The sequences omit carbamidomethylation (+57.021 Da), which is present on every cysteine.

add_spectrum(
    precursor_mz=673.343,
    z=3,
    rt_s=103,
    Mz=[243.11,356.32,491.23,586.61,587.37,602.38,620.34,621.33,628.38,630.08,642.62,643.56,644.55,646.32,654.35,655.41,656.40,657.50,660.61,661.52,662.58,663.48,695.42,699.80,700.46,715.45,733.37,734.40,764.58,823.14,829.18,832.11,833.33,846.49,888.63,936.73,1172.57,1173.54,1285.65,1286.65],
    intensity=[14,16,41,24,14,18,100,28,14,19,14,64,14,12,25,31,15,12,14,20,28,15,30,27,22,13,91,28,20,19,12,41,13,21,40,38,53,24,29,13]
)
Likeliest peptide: LELPQ[+0.9840]LSDFGALLEEQSK
Confidence: strong
Modifications: deamidation on Q5; Formula: C90H144N20O32; Share of listed intensity explained: 73%; Bond coverage: 9 of 17; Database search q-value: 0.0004; Observed mass: 2017.007 Da; Order taken from the database: L1-E2, P4-L6, S7-A11, Q16-S17
Peak labels: y5+ (620.34), y6+ (733.37), b12++ (643.56), b11+ (1172.57), y15++ (832.11), y4+ (491.23), y16++ (888.63), b17++ (936.73), b6+ (695.42), b12+ (1285.65), y5+ 13C (621.33), y12++ (662.58), y6+ 13C (734.40), b13++ (699.80), b11+ 13C (1173.54), y7+ (846.49), b14++ (764.58), y15-H2O++ (823.14), b3+ (356.32), b2+ (243.11), b12+ 13C (1286.65), y6-H2O+ (715.45), b15++ (829.18)

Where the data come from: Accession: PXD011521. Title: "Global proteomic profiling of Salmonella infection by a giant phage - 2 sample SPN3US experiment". Enzyme: trypsin. MS/MS acquired on LTQ Orbitrap Velos. MS2 resolution: low (0.5 m/z tolerance).